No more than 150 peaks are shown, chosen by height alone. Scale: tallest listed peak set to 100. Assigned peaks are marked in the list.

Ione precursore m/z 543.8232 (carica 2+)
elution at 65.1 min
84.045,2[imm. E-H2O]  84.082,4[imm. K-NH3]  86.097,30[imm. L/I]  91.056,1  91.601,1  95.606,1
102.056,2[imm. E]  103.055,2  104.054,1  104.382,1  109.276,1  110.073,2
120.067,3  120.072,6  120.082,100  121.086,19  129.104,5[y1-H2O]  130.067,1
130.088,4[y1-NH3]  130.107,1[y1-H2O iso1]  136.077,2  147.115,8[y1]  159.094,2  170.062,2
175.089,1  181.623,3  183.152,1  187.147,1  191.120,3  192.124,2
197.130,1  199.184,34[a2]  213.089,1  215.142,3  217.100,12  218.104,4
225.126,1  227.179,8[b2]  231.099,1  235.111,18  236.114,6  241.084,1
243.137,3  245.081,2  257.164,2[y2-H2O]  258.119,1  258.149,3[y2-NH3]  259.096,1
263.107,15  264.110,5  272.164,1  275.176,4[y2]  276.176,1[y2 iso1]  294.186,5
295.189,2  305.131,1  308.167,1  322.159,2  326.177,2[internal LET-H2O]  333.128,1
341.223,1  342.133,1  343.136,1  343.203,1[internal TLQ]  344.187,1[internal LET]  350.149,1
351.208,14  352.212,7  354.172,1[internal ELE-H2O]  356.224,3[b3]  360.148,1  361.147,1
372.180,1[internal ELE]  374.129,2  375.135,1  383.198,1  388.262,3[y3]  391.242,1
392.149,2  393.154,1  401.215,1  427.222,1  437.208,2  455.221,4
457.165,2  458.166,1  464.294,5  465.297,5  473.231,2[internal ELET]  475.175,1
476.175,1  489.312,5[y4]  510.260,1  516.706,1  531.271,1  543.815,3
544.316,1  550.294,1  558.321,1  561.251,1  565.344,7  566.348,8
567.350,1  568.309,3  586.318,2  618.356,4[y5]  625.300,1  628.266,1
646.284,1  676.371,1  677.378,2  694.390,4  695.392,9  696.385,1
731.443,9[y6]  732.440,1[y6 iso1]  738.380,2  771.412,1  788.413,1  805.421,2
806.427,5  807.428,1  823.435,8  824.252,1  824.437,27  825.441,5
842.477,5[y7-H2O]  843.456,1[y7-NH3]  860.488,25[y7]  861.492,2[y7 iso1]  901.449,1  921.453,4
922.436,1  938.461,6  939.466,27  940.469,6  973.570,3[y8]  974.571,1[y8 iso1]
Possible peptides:
1. LIELETLQK (prob. 0.99)
Mods: none
Theoretical neutral mass: 1085.6332 Da
Precursor error: -1.3 ppm
Backbone bonds with an ion: 8 of 8
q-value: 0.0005
Order not shown by the fragments: none
Likely interfering peptide: FDEETLGFK/2 at m/z 543.26, with b2 (263.107); y2 (294.186); y3 (351.208); b3 (392.149); y4 (464.294); y5 (565.344); y6 (694.390); y7 (823.435); y8 (938.461)

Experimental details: Organism(s): Arabidopsis thaliana. The study asks how light and the E3 ligase COP1 control intron retention and nuclear detainment of intron-retained transcripts through the spliceosome during Arabidopsis seedling photomorphogenesis. For this proteomics part, tagged dominant cop1-6 suppressor proteins (DCS1–DCS6) were immunoprecipitated from overexpression lines, and co-purified proteins were identified to define the DCS interactomes and their links to the spliceosome. Digest: trypsin. Acquired on Orbitrap Fusion with HCD.